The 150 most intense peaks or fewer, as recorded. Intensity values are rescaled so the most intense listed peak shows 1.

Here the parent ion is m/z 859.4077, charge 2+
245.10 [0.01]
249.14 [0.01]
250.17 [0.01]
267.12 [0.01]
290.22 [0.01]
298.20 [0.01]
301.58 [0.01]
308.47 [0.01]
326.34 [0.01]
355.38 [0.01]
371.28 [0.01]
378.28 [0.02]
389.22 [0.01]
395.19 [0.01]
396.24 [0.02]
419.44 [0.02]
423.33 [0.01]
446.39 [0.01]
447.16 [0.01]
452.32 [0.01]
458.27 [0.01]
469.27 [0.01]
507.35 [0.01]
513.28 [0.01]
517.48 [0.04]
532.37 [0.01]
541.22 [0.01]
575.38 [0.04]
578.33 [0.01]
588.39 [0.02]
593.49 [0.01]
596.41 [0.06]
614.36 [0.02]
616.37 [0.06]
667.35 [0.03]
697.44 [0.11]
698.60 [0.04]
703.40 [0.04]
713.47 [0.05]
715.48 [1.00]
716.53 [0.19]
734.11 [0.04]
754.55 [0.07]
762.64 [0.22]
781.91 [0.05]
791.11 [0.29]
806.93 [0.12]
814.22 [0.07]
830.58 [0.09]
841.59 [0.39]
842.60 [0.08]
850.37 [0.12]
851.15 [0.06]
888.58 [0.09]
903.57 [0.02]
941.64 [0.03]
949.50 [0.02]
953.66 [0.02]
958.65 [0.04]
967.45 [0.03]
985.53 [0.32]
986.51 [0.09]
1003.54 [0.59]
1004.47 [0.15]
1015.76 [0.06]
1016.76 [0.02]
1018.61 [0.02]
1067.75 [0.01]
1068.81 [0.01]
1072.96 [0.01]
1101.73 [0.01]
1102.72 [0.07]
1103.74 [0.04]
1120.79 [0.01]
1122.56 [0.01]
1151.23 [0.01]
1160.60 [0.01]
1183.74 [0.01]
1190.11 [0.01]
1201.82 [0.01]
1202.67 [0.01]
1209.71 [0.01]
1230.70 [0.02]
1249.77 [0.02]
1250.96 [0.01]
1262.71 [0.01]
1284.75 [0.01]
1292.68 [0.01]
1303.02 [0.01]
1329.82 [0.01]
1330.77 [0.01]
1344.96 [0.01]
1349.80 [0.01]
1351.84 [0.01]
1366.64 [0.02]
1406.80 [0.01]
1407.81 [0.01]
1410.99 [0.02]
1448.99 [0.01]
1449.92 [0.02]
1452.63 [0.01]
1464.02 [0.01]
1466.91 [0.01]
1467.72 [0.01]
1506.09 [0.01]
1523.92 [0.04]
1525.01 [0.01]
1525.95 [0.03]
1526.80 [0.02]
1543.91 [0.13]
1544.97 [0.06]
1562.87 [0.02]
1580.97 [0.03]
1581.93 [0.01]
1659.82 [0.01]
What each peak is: 517.48 y4; 715.48 y6; 830.58 y7; 958.65 y8; 1015.76 y9; 1102.72 y10; 734.11 y13++; 1523.92 y14; 762.64 y14++; 1580.97 y15; 791.11 y15++; 616.37 b6; 703.40 b7; 888.58 b9; 1003.54 b10; 1543.91 b15; 697.44 y6-H2O; 941.64 y8-NH3; 985.53 b10-H2O; 1525.95 b15-H2O; 850.37 p-H2O++; 716.53 y6 M+1; 1004.47 b10 M+1; 1016.76 y9 M+1; 1103.74 y10 M+1; 1525.01 y14 M+1; 1544.97 b15 M+1; 1581.93 y15 M+1
Interpretation: HGGGC(+57.02)FSGKDPTKVDR 99%
Modified residues: carbamidomethylation on C5 | Chemical formula: C71H112N24O24S | Calculated monoisotopic mass: 1716.8002 Da | Precursor mass error: +0.4 ppm | Share of listed intensity explained: 67% | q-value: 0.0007 | Protein's organism: Staphylococcus aureus | Residues whose order the peaks leave open: G4-F6, P11-T12, K13-D15

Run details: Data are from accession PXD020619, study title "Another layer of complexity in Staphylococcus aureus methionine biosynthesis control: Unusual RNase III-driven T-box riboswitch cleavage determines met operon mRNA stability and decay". The sample derives from Staphylococcus aureus subsp. aureus str. Newman. Recorded for this sample: strain: Newman; material: cells; medium: chemically defined medium without methionine; treatment: methionine addition after methionine deprivation; dose: 10 mM methionine. Peptides were produced with trypsin as the protease. Fragment masses are of low resolution, good to about 0.5 m/z.